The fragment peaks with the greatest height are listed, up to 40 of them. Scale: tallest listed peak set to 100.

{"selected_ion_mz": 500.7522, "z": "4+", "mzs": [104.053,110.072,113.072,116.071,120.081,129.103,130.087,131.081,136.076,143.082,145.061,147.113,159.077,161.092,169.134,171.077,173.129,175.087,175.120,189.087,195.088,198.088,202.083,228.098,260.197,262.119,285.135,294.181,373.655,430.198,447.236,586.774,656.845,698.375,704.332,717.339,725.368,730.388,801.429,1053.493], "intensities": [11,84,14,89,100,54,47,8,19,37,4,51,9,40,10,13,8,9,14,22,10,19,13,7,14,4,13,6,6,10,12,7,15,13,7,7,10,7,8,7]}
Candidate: STGSAFHGFVRDEFTTLK (good)
Mods: none
Theoretical neutral mass: 1998.9799 Da
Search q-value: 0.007
Organism: Neurospora crassa
Order not shown by the fragments: S1-T2, G3-H7, G8-T16
Interpreted peaks: 110.07 [H immonium] | 120.08 [F immonium] | 129.10 [y1-H2O+] | 130.09 [y1-NH3+] | 131.08 [int(TG-CO)] | 145.06 [int(GS)] | 147.11 [y1+] | 159.08 [int(TG)] | 161.09 [a2+] | 171.08 [b2-H2O+] | 189.09 [b2+] | 195.09 [int(HG)] | 228.10 [b3-H2O+] | 260.20 [y2+] | 285.14 [int(FH)] | 656.85 [y11++]

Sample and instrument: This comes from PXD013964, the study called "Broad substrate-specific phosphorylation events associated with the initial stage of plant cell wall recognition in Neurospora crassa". Derived from Neurospora crassa. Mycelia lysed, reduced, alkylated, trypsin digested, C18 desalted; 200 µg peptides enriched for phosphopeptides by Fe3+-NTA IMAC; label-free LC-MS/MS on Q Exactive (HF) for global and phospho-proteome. Sample conditions: strain: FGSC 2489; genotype: wild type; medium: Vogel's salts, pre-grown on 2% sucrose; treatment: D-galacturonic acid + L-rhamnose; dose: 1 mM each; time: 2 minute. The proteins had been digested by trypsin.